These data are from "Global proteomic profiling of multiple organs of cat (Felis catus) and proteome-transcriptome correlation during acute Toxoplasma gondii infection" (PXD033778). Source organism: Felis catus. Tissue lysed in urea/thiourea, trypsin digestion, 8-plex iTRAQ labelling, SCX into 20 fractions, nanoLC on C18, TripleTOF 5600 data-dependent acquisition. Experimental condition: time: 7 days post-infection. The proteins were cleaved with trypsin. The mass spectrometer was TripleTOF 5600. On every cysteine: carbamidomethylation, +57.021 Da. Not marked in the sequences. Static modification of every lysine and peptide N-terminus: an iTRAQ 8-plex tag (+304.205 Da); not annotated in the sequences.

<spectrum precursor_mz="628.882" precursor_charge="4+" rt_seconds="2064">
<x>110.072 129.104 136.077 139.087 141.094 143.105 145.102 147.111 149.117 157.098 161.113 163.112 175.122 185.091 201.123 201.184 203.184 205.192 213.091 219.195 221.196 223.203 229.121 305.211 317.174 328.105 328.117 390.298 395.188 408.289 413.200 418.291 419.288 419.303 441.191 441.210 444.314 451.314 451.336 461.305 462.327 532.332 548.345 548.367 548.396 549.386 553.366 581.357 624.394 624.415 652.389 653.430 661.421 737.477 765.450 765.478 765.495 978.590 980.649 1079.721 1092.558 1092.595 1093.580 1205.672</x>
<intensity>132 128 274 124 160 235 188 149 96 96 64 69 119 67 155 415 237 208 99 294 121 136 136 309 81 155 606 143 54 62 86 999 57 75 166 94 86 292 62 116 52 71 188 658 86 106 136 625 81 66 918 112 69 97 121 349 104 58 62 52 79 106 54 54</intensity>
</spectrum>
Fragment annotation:
ion	m/z
y_1 +K	451.314
y_2 +P	548.367
y_3 +K	980.649
y_4 +V	1079.721
b_1 +I	418.291
b_2 +Y	581.357
b_3 +A	652.389
b_4 +L	765.478
b_7 +PDD	1092.595
b_8 +L	1205.672
a_1	390.298
a_2	553.366
a_4	737.477
precursor-H2O(4+)	624.394
immonium Y	136.077
cleaved tag	305.211
Call: IYALPDDLVEVKPK
Estimated confidence: 0.99
Calculated monoisotopic mass: 2511.5080 Da
Bond coverage: 10 of 13
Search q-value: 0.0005
Source protein: Plastin 1 (PLS1, A0ABI7YV17)
Residues: 692-705
Organism: Felis catus
Neutral mass: 2511.499 Da